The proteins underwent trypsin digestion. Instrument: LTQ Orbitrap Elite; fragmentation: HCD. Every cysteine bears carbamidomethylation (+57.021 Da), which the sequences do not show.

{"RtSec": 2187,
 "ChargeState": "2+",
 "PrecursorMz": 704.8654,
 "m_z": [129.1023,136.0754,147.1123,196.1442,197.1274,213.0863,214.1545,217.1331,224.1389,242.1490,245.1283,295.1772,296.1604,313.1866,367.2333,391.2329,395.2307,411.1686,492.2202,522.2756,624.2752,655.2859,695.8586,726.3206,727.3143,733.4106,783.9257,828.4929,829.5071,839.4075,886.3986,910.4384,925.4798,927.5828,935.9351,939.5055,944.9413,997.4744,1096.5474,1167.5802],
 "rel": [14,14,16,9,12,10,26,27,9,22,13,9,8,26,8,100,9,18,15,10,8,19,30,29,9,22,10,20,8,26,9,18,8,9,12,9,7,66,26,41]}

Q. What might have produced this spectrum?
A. QLAVSALAYCQGK (0.99)

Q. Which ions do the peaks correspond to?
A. 997.47 is y9 | 1167.58 is y11 | 695.86 is parent-H2O++ | 726.32 is y6 | 1096.55 is y10 | 214.15 is a2 | 313.19 is b3 | 839.41 is y7 | 242.15 is b2 | 655.29 is y5 | 910.44 is y8 | 147.11 is y1 | 492.22 is y4 | 129.10 is y1-H2O | 136.08 is imm(Y) | 395.23 is b4-NH3 | 224.14 is b2-H2O | 295.18 is b3-H2O | 296.16 is b3-NH3

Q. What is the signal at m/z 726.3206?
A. The signal at m/z 726.3206 is annotated y6: the last 6 residues (AYCQGK), charge 1+.

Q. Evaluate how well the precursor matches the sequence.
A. Calculated m/z: 704.8663; error: -1.3 ppm.